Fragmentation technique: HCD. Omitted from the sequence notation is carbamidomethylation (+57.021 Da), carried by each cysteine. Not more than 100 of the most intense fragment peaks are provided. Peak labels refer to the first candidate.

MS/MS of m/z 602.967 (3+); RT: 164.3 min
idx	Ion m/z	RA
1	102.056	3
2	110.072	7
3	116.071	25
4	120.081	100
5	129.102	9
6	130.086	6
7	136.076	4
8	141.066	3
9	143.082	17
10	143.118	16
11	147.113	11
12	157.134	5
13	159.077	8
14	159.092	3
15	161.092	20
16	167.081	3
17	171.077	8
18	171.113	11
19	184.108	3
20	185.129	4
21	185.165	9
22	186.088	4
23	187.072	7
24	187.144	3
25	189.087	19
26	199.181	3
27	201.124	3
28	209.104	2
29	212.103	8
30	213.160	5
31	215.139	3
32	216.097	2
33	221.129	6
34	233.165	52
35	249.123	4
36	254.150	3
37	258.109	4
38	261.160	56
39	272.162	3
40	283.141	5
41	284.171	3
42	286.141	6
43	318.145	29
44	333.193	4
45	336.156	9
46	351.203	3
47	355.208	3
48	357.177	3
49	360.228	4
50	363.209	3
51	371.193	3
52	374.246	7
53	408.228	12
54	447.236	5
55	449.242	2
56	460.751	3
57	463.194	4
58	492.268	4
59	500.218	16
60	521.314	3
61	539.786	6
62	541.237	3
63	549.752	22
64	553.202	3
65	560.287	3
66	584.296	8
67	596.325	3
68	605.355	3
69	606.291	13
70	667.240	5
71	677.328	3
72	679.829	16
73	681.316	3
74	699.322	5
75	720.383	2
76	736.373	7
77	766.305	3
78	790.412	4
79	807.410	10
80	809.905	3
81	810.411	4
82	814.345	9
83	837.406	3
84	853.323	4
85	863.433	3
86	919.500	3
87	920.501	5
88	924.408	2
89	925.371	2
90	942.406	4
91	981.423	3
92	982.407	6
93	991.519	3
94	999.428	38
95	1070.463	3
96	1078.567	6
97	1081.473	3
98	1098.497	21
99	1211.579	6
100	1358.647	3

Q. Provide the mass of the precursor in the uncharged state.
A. It is 1805.879 Da, since (m/z − 1.00728) × 3 gives that value.

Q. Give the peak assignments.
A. 147.113 (y1), 333.193 (y2), 447.236 (y3), 584.296 (y4), 699.322 (y5), 814.345 (y6), 942.406 (y7), 999.428 (y8), 500.218 (y8++), 1098.497 (y9), 549.752 (y9++), 1211.579 (y10), 606.291 (y10++), 1358.647 (y11), 679.829 (y11++), 736.373 (y12++), 809.905 (y13++), 189.087 (b2), 336.156 (b3), 449.242 (b4), 129.102 (y1-H2O), 130.086 (y1-NH3), 681.316 (y5-H2O), 463.194 (y7-NH3++), 981.423 (y8-H2O), 982.407 (y8-NH3), 1081.473 (y9-NH3), 541.237 (y9-NH3++), 171.077 (b2-H2O), 318.145 (b3-H2O), 161.092 (a2), 185.165 (internal LV-CO), 186.088 (internal GQ), 213.160 (internal LV), 221.129 (internal TF-CO), 233.165 (internal FL-CO), 249.123 (internal TF), 261.160 (internal FL), 360.228 (internal FLV), 374.246 (internal LFL), 408.228 (internal FLF), 521.314 (internal FLFL), 110.072 (imm. H), 120.081 (imm. F), 159.092 (imm. W), 810.411 (y13++ iso1)

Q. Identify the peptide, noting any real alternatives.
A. STFLFLVGQDDHNWK
Confidence in the match: 99%
Not ruled out: none

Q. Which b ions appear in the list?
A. b2, b3 and b4.

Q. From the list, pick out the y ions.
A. y1, y2, y3, y4, y5, y6, y7, y8, y9, y10, y11, y12 and y13.